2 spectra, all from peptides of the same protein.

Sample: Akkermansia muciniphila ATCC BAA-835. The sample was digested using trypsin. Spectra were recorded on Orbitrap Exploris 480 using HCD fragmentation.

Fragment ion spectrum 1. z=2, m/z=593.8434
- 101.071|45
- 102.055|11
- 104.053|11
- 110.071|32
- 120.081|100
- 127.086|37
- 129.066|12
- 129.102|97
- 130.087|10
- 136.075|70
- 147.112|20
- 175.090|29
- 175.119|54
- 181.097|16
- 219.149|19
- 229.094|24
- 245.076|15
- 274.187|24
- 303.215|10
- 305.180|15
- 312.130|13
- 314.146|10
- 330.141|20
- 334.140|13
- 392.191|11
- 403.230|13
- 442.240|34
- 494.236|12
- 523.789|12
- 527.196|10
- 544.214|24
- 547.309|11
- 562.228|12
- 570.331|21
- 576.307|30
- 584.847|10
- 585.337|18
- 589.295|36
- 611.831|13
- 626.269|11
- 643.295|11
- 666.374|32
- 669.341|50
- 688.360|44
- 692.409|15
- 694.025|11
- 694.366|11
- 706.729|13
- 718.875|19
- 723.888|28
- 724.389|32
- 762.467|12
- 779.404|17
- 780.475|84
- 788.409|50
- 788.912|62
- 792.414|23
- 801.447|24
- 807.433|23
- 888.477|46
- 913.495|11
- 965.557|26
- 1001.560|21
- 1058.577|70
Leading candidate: KGLSIVADEVR (99%)
Peak annotations: y1 = 175.119, y2 = 274.187, y3 = 403.230, y5 = 589.295, y6 = 688.360, y7 = 801.447, y8 = 888.477, y9 = 1001.560, y10 = 1058.577, b9 = 913.495, imm E = 102.055
Likely interfering peptide: NNTMTVQFVDEQGQPIKHSAK (4+, m/z 593.80): y1 = 147.112, b2 = 229.094, y3 = 305.180, b3 = 330.141, y4 = 442.240, b5 = 562.228, y5 = 570.331, y7 = 780.475, y9 = 965.557

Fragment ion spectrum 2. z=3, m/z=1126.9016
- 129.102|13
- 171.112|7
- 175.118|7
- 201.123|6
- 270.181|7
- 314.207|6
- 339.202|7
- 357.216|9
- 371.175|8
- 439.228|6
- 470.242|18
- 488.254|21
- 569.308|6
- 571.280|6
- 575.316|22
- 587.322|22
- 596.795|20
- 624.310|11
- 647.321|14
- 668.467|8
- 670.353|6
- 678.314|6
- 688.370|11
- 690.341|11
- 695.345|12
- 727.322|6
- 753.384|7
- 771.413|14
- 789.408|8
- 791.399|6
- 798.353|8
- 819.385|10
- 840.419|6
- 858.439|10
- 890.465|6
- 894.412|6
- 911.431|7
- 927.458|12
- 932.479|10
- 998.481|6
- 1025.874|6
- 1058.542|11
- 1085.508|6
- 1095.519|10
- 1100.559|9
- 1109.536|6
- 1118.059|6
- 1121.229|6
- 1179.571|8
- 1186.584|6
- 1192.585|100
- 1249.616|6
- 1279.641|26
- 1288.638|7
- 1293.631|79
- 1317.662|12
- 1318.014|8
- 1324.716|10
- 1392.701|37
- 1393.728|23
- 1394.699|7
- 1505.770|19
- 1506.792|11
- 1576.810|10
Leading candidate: AVVSMVTTSSLCPNNLGQALVTPYLEDGTLER (99%)
Peak annotations: y1 = 175.118, y5 = 575.316, y6 = 690.341, y7 = 819.385, y8 = 932.479, y9 = 1095.519, y10 = 1192.585, y10++ = 596.795, y11 = 1293.631, y11++ = 647.321, y12 = 1392.701, y13 = 1505.770, y13++ = 753.384, y14 = 1576.810, y20++ = 1100.559, b2 = 171.112, b3 = 270.181, b4 = 357.216, b5 = 488.254, b6 = 587.322, b7 = 688.370, b8 = 789.408, b12 = 1179.571, b4-H2O = 339.202, b5-H2O = 470.242, b6-H2O = 569.308, b7-H2O = 670.353, b8-H2O = 771.413, b9-H2O = 858.439, b11-H2O = 1058.542, precursor-NH3+++ = 1121.229, int. VT = 201.123, int. LVT = 314.207, int. PNNL = 439.228, int. PNNLGQ = 624.310

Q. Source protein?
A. Aminotransferase class I and II (Amuc_1487, B2UL36).

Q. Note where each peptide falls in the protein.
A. AVVSMVTTSSLCPNNLGQALVTPYLEDGTLER (273-304), KGLSIVADEVR (408-418).

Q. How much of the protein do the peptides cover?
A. They cover 10% of the protein, 43 of its 424 residues.